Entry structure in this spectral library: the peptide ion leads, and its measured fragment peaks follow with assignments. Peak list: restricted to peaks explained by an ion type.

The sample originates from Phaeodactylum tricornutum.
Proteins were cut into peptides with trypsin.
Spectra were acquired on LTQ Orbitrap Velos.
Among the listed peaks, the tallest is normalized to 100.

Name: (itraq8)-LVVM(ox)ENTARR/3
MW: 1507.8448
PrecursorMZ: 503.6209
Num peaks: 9
175.119 11 y1
305.210 3 tag ion
309.177 5 y5++
418.292 14 b1
482.288 100 prec-CH4SO+++
517.361 13 b2
588.433 4 a3
600.325 3 y5-NH3
616.430 5 b3
Certainty: confident, 99%

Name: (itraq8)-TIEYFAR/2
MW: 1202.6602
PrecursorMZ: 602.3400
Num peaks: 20
112.087 10 imm(R-NH3)
136.076 49 imm(Y)
158.092 23 y1-NH3
175.119 100 y1
219.113 8 internal FA
229.129 29 y2-NH3
246.156 11 y2
283.145 10 internal YF-CO
293.113 11 internal EY
311.139 8 internal YF
376.198 20 y3-NH3
393.225 13 y3
406.258 23 b1
519.341 14 b2
556.288 42 y4
593.327 9 prec-H2O++
648.383 48 b3
685.330 29 y5
798.414 23 y6
811.447 22 b4
Certainty: confident, 99%

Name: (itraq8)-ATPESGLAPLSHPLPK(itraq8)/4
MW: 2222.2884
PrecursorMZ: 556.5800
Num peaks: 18
227.103 10 internal PE
274.687 9 y2++
305.209 12 tag ion
376.247 17 b1
398.249 9 y8+++
451.316 70 y1
459.283 11 b2-H2O
477.295 41 b2
548.370 26 y2
583.005 19 y14+++
596.870 100 y8++
632.389 41 y9++
688.932 10 y10++
703.388 13 b4
717.442 22 y11++
758.504 22 y4
760.958 34 y12++
847.443 32 b6
Certainty: confident, 99%

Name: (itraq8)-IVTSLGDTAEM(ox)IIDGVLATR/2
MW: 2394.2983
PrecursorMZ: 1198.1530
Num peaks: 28
175.119 15 y1
259.140 5 y2-NH3
276.166 3 y2
305.210 19 tag ion
330.177 3 y3-NH3
347.204 5 y3
390.300 13 a1
418.294 68 b1
460.287 5 y4
489.367 5 a2
517.362 21 b2
600.405 4 b3-H2O
616.377 100 y6
618.418 7 b3
687.432 7 b4-H2O
705.442 7 b4
731.406 5 y7
800.520 3 b5-H2O
844.489 5 y8
957.577 5 y9
990.572 6 b7
1040.606 9 y10-CH4SO
1091.618 4 b8
1240.689 5 y12-CH4SO
1341.738 16 y13-CH4SO
1513.778 11 y15-CH4SO
1713.910 5 y17-CH4SO
1814.939 6 y18-CH4SO
Certainty: confident, 99%

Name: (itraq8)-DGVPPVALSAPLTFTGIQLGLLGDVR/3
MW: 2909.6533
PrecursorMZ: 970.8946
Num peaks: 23
175.119 13 y1
183.149 12 internal PL-CO
211.145 13 internal PL
254.149 19 internal GVP
274.187 51 y2
294.181 19 internal VPP
312.191 18 internal PLT
365.217 17 y7++
446.237 13 y4
559.319 10 y5
576.327 100 b3
729.425 27 y7
842.515 10 y8
869.504 28 b6
940.536 34 b7
1053.625 8 b8
1140.672 48 b9
1193.690 9 b10-H2O
1211.690 32 b10
1241.719 25 y12
1388.791 21 y13
1489.824 15 y14
1699.983 36 y16
Certainty: confident, 99%